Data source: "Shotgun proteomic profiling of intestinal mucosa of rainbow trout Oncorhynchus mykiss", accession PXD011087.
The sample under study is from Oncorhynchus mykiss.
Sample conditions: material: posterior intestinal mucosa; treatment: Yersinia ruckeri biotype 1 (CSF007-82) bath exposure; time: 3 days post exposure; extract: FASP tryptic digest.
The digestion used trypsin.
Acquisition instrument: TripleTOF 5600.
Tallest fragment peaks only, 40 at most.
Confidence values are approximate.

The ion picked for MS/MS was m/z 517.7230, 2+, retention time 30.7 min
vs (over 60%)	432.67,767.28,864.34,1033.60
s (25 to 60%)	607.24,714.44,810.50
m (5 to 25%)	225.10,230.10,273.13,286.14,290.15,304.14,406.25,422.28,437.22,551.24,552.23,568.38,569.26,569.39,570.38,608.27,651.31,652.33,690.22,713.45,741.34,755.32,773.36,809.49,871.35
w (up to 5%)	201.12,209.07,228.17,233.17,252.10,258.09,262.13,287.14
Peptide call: GIPC[+57.0215]GMEDR [0.99]
PTMs: carbamidomethylation on C4 | Calculated monoisotopic mass: 1033.4321 Da | Matched intensity: 39% | Bond coverage: 2 of 8 | Precursor neutral mass: 1033.431 Da
Explained peaks: 767.28 -> y6+, 864.34 -> y7+, 432.67 -> y7++, 258.09 -> PC[+57.0215] internal